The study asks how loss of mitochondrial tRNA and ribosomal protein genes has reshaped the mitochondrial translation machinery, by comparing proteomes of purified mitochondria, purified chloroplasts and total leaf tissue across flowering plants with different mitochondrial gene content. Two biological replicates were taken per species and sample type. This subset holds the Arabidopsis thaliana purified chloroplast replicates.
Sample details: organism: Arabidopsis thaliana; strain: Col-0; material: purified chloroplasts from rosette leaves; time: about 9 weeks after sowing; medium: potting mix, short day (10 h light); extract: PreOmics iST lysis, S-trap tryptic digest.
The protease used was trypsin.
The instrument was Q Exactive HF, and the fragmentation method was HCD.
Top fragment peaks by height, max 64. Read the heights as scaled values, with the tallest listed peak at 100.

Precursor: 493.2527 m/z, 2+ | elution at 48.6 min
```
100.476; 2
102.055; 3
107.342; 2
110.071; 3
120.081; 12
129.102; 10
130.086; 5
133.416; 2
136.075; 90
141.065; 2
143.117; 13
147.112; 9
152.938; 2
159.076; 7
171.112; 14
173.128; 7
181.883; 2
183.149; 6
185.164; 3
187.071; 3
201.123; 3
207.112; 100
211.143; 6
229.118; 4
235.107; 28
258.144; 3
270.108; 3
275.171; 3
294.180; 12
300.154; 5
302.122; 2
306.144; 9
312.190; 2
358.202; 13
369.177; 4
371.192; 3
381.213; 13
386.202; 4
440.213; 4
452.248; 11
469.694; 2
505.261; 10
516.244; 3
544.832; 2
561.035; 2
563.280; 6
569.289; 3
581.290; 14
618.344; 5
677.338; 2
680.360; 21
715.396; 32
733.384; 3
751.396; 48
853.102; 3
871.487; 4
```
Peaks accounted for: 102.055 imm E; 120.081 imm F; 129.102 y1-H2O; 130.086 y1-NH3; 136.075 imm Y; 141.065 internal AS-H2O; 147.112 y1; 159.076 internal AS; 201.123 internal VE-CO; 207.112 a2; 229.118 internal VE; 235.107 b2; 294.180 y2; 300.154 internal AVE; 306.144 b3; 371.192 internal AVEA; 381.213 y3; 452.248 y4; 516.244 b5-H2O; 563.280 y5-H2O; 581.290 y5; 680.360 y6; 733.384 y7-H2O; 751.396 y7
Likeliest peptide: AYAVEASFK
Confidence in the match: 0.99
Mods: none
Mass error: -0.8 ppm
Intensity explained: 71%
Bonds covered: 7 of 8
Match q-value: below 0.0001
Residues the ladder does not order: A1-Y2
Apparently also in the isolation window: LGVPLTEQK (2+), giving 171.112 b2; 275.171 y2; 505.261 y4; 618.344 y5; 715.396 y6; 871.487 y8